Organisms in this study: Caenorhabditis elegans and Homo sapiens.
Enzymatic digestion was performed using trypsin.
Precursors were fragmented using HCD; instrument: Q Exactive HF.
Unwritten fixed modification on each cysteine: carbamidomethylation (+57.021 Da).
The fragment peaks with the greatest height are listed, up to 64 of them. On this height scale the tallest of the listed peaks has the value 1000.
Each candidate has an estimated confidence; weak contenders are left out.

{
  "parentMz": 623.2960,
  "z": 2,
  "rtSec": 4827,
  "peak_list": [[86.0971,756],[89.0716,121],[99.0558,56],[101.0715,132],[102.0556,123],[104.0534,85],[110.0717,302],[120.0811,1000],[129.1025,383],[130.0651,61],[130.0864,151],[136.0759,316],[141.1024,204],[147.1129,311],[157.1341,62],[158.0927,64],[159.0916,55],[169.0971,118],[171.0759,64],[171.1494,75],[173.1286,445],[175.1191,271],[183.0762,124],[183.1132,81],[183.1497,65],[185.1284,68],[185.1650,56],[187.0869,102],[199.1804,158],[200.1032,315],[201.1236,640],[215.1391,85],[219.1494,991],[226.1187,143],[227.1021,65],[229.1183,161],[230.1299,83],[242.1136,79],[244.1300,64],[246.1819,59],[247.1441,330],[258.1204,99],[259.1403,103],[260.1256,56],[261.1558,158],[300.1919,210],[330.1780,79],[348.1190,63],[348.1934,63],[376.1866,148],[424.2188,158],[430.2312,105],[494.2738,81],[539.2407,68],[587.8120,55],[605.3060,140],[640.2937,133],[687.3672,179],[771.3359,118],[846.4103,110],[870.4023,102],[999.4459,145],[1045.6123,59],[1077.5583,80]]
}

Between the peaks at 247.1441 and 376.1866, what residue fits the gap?
A residue mass of 129.0426, that of glutamate (E), matches the observed gap of 129.0425.

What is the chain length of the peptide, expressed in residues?
10 amino acid residues.

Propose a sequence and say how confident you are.
FVEVMTDYNK
Assignment confidence: confident, 99%
Other possibilities: none found

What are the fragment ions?
120.0811 -> imm(F) | 219.1494 -> a2 | 129.1025 -> y1-H2O | 247.1441 -> b2 | 136.0759 -> imm(Y) | 147.1129 -> y1 | 261.1558 -> y2 | 424.2188 -> y3 | 130.0864 -> y1-NH3 | 376.1866 -> b3 | 999.4459 -> y8 | 640.2937 -> y5 | 102.0556 -> imm(E) | 771.3359 -> y6 | 870.4023 -> y7 | 104.0534 -> imm(M) | 539.2407 -> y4 | 244.1300 -> y2-NH3 | 348.1934 -> a3

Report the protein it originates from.
Syntaxin-1A homolog (unc-64, O16000, Caenorhabditis elegans), residues 128 to 137.